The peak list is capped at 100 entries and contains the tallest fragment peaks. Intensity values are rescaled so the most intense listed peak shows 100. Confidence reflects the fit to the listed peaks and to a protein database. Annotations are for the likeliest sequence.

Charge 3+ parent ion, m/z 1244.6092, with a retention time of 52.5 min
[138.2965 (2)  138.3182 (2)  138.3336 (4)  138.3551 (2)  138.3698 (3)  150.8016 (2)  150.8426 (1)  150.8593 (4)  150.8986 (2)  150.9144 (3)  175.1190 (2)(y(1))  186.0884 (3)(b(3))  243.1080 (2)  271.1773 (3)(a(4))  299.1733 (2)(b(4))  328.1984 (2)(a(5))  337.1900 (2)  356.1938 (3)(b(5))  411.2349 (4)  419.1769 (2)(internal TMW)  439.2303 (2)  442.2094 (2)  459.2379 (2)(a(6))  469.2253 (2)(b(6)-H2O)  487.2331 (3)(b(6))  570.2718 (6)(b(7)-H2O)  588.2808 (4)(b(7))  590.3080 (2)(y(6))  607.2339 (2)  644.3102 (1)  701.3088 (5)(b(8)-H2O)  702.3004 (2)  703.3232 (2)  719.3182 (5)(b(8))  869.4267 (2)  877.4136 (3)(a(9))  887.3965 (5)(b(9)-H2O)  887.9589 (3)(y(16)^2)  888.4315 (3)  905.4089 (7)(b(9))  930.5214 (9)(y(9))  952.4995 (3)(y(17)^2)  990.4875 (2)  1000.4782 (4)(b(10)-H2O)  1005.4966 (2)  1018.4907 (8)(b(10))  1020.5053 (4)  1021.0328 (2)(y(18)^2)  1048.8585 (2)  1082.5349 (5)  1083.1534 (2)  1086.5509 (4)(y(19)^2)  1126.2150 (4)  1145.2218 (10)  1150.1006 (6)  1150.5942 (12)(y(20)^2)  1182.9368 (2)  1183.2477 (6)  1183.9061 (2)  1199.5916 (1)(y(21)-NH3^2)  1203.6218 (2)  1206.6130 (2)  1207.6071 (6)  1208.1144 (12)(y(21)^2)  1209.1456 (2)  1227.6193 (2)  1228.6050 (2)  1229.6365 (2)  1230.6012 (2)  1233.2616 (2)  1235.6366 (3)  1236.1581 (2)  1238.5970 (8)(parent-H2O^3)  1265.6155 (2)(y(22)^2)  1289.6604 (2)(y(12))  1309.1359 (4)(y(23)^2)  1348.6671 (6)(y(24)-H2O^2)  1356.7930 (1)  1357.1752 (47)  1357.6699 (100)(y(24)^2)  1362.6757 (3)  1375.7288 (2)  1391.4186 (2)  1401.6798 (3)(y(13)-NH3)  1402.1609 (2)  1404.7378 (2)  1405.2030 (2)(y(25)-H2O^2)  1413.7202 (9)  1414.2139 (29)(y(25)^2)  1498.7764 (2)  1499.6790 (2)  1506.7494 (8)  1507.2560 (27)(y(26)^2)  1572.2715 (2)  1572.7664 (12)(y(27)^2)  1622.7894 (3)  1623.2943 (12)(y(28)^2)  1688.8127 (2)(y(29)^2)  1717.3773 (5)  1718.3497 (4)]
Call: GGALGMTMWLPSDDKMHQ[Deamidated]LRSEMLDQLVVAMGGR (moderate)

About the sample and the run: Source species: Akkermansia muciniphila ATCC BAA-835. The sample: strain: MucT (ATCC BAA-835); material: cells; medium: basal medium; treatment: vehicle control; time: 12 h. The proteins underwent trypsin digestion. The peptide ions were fragmented by HCD; the mass spectrometer was Orbitrap Exploris 480.